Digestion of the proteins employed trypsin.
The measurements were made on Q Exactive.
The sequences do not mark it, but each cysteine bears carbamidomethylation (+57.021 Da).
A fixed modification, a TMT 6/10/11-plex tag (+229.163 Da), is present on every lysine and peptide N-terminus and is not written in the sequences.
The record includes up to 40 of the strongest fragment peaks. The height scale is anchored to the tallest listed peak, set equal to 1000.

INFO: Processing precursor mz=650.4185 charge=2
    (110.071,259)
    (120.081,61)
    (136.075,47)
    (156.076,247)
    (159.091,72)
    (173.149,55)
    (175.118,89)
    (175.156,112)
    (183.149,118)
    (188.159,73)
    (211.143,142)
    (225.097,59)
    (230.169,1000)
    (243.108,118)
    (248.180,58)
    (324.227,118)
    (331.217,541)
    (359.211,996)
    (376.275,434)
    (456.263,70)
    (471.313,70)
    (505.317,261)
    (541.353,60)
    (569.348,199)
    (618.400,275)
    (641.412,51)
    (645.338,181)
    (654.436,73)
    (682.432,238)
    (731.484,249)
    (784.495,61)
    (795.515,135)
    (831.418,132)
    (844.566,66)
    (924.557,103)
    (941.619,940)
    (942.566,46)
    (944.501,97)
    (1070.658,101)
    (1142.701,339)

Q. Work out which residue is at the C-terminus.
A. Lysine (K).

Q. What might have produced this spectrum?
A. EPLLLEK
Conf.: 0.99

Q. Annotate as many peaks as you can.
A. 183.149 (internal PL-CO), 211.143 (internal PL), 230.169 (cleaved tag), 324.227 (internal PLL), 331.217 (a1), 359.211 (b1), 376.275 (y1), 456.263 (b2), 471.313 (y6++), 505.317 (y2), 541.353 (a3), 569.348 (b3), 618.400 (y3), 641.412 (p-H2O++), 654.436 (a4), 682.432 (b4), 731.484 (y4), 795.515 (b5), 844.566 (y5), 924.557 (b6), 941.619 (y6)

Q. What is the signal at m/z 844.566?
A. The ion observed at m/z 844.566 is y5. It represents the last 5 residues (LLLEK), charge 1+.

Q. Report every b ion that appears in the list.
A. b1, b2, b3, b4, b5 and b6.